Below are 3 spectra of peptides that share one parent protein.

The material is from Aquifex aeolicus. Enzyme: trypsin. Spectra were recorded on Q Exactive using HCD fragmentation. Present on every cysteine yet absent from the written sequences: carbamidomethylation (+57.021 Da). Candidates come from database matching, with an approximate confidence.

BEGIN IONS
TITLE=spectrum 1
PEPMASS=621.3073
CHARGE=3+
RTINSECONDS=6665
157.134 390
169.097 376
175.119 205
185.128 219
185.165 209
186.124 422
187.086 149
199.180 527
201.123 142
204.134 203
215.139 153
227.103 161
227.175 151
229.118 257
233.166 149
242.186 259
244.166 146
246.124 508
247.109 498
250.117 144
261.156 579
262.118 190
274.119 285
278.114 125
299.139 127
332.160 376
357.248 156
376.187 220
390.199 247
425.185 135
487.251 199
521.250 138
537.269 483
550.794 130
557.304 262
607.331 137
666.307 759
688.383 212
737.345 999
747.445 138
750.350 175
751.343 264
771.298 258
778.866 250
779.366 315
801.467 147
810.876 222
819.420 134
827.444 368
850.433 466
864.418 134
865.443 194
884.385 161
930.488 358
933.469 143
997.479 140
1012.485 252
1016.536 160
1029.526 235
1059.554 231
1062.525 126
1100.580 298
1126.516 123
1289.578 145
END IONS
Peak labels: y2-H2O = 186.124, y4-NH3++ = 187.086, y2 = 204.134, b2 = 242.186, y3 = 261.156, PAY internal = 332.160, y4 = 390.199, y5 = 537.269, y6 = 666.307, y7 = 737.345, PAYYEM(+15.99) internal = 771.298, y14-CH4SO++ = 778.866, y14-CH4SO++ isotope = 779.366, y14++ = 810.876, y8 = 850.433, b7 = 865.443, y9-CH4SO = 933.469, y9 = 997.479, b8 = 1012.485, y10 = 1126.516, y11 = 1289.578
Match: IKPAYYEM(+15.99)LAEFEGGK (confidence 99%)

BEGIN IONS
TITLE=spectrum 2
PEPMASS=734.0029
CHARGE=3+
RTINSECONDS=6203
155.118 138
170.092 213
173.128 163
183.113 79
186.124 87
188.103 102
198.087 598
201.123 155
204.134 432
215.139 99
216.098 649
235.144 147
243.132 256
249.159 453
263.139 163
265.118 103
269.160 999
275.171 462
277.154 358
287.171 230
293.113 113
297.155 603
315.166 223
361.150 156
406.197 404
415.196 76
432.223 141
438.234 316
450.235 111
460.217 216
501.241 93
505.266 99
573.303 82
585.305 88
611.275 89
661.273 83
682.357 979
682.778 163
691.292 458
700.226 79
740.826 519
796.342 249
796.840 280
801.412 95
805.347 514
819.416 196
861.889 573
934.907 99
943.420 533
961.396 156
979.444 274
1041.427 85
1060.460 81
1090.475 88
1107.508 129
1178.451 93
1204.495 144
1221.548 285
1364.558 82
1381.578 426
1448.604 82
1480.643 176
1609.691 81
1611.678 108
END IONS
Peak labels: TV-CO internal = 173.128, TV-H2O internal = 183.113, y2-H2O = 186.124, a3 = 188.103, b3-H2O = 198.087, TV internal = 201.123, y2 = 204.134, LE-CO internal = 215.139, b3 = 216.098, VY-CO internal = 235.144, LE internal = 243.132, YL-CO internal = 249.159, VY internal = 263.139, y3 = 275.171, YL internal = 277.154, a4 = 287.171, b4-H2O = 297.155, b4 = 315.166, YLE internal = 406.197, y4 = 438.234, b5-H2O = 460.217, VYLE internal = 505.266, b6-H2O = 573.303, y5 = 585.305, y10++ = 611.275, y6 = 682.357, y11-NH3++ = 682.778, y11++ = 691.292, y12++ = 740.826, y13-H2O++ = 796.342, y13-NH3++ = 796.840, b8-H2O = 801.412, y13++ = 805.347, b8 = 819.416, y14++ = 861.889, y15-NH3++ = 934.907, y15++ = 943.420, y9-NH3 = 1090.475, y9 = 1107.508, b11 = 1221.548, b12-NH3 = 1364.558, b12 = 1381.578, y12 = 1480.643, y13 = 1609.691
Match: GGTVYLEVCNQCHPFYAGK (confidence 99%)

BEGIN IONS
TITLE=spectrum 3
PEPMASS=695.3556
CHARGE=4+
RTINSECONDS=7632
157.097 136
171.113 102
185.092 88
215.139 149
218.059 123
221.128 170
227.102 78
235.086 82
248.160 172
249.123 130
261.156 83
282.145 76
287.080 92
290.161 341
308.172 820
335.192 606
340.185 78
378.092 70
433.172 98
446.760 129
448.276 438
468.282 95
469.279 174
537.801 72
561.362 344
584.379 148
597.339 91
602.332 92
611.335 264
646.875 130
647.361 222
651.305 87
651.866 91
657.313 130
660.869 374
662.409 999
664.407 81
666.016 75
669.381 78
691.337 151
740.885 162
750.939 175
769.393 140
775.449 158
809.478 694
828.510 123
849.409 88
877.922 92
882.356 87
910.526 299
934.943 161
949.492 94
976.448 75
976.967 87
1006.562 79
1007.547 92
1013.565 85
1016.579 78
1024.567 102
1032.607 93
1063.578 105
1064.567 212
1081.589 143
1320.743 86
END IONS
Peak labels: b2 = 171.113, TL internal = 215.139, CG internal = 218.059, TF-CO internal = 221.128, PE internal = 227.102, y2 = 248.160, TF internal = 249.123, b3-H2O = 290.161, b3 = 308.172, y3 = 335.192, PEL internal = 340.185, CGC internal = 378.092, y8-H2O++ = 446.760, y4 = 448.276, PELK internal = 468.282, b10++ = 537.801, y5 = 561.362, b11-H2O++ = 602.332, b11++ = 611.335, b12-H2O++ = 651.866, b18+++ = 657.313, b12++ = 660.869, y6 = 662.409, b13++ = 740.885, b14++ = 769.393, b7 = 775.449, y7 = 809.478, b15++ = 849.409, b16++ = 877.922, y8 = 910.526, b17++ = 934.943, y9-H2O = 1006.562, y9-NH3 = 1007.547, y9 = 1024.567, y10-H2O = 1063.578, y10-NH3 = 1064.567, y10 = 1081.589, b12 = 1320.743
Match: GIHPELKPTTFVCGCGNTFTLLSTK (confidence 99%)

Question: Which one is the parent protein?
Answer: Large ribosomal subunit protein bL31 (rpmE, P58413).

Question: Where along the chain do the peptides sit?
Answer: GIHPELKPTTFVCGCGNTFTLLSTK (4-28), GGTVYLEVCNQCHPFYAGK (29-47), IKPAYYEMLAEFEGGK (50-65).

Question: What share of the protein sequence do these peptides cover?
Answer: 60 of the 68 residues, or 88%.